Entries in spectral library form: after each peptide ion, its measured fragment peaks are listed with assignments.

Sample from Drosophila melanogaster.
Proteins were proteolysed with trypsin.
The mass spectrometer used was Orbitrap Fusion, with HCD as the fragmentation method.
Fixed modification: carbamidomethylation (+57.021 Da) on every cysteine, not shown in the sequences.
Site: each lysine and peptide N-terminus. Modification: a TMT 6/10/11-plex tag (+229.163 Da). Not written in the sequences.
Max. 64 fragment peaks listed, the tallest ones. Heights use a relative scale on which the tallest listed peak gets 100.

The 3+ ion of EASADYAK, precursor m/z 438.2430
119.049  7
120.080  1
136.075  100 immonium Y
147.044  1
159.076  2 internal AS
175.119  1
187.071  2 internal AD
188.159  1
207.112  3
230.169  19 whole tag
233.092  1
248.180  2
250.139  2
251.102  8
304.128  1
331.217  4 a1
331.253  2
359.212  14 b1
359.246  1 y1-NH3
376.275  51 y1
402.254  4 a2
430.249  12 b2
447.312  52 y2
489.286  5 a3
499.271  14 b3-H2O
517.281  24 b3
542.314  1
560.323  6 a4
570.308  3 b4-H2O
578.353  2
588.318  14 b4
605.346  2
610.375  8 y3
631.361  5
703.345  58 b5
725.401  2 y4
838.414  2 a6
866.409  1 b6
Confidence in the match: firm

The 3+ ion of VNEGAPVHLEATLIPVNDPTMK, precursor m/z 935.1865
110.071  95 immonium H
159.091  7
168.065  7
169.133  11 internal PV-CO
175.119  8
197.128  7 internal PV
223.155  7
227.959  25
230.170  32 whole tag
267.193  7
351.730  8
376.275  28 y1
426.197  11 internal PVND
445.237  8
458.279  9
503.287  28
507.316  7 y2
513.159  6
517.285  94 b8++
560.331  8
572.323  13 b3
573.827  14 b9++
574.328  17 b9++ iso1
576.356  7
582.344  7
582.847  8
615.839  6
619.875  6
629.345  9 b4
633.370  6
638.347  53 b10++
644.419  12
652.314  7
669.487  6
673.862  11 b11++
674.368  21
675.426  8
692.379  8
700.383  42 b5
702.376  7
705.416  100 y4
715.384  35 b12-H2O++
715.886  41 b12-H2O++ iso1
724.393  11 b12++
771.924  8 b13-H2O++
797.438  9 b6
820.441  13 y5
842.444  9
868.509  16 a7
887.481  9
896.503  81 b7
907.476  8
908.479  8
986.599  10
1120.624  8
1130.604  31 y8
1271.577  6
1476.526  7
1498.171  7
1498.329  8
1555.683  8
1774.201  6
2148.012  8
2239.920  10
Confidence in the match: firm